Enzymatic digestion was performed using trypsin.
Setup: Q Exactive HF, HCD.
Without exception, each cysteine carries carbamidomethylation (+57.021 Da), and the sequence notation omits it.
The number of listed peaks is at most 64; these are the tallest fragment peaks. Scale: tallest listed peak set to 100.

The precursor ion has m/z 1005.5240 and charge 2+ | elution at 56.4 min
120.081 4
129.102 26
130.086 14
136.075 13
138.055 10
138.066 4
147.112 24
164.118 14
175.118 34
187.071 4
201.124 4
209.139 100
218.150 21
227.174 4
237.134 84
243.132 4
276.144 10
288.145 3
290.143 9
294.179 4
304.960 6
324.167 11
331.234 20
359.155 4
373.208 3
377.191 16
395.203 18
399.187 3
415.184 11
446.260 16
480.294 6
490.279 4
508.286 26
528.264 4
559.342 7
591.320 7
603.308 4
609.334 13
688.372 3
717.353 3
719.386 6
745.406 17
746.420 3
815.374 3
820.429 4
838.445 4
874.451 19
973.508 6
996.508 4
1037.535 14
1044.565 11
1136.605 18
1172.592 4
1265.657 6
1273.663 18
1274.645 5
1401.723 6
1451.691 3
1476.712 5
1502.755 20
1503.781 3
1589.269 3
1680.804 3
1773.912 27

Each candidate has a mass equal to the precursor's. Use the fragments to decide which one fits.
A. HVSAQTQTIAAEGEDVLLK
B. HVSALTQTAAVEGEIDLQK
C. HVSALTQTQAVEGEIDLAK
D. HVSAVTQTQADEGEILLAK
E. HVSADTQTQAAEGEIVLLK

C: HVSALTQTQAVEGEIDLAK.

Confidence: 0.99
Annotation:
  129.102 y(1)-H2O
  130.086 y(1)-NH3
  147.112 y(1)
  187.071 int(EG)
  201.124 y(2)-NH3
  209.139 a(2)
  218.150 y(2)
  237.134 b(2)
  243.132 int(EI)
  324.167 b(3)
  331.234 y(3)
  373.208 int(SALT)
  377.191 b(4)-H2O
  395.203 b(4)
  415.184 int(VEGE)
  446.260 y(4)
  480.294 a(5)
  490.279 b(5)-H2O
  508.286 b(5)
  559.342 y(5)
  591.320 b(6)-H2O
  609.334 b(6)
  717.353 b(14)-H2O++
  719.386 b(7)-H2O
  745.406 y(7)
  820.429 b(8)-H2O
  838.445 b(8)
  874.451 y(8)
  973.508 y(9)
  996.508 prec-H2O++
  1037.535 b(10)
  1044.565 y(10)
  1136.605 b(11)
  1265.657 b(12)
  1273.663 y(12)
  1401.723 y(13)
  1451.691 b(14)
  1502.755 y(14)
  1773.912 y(17)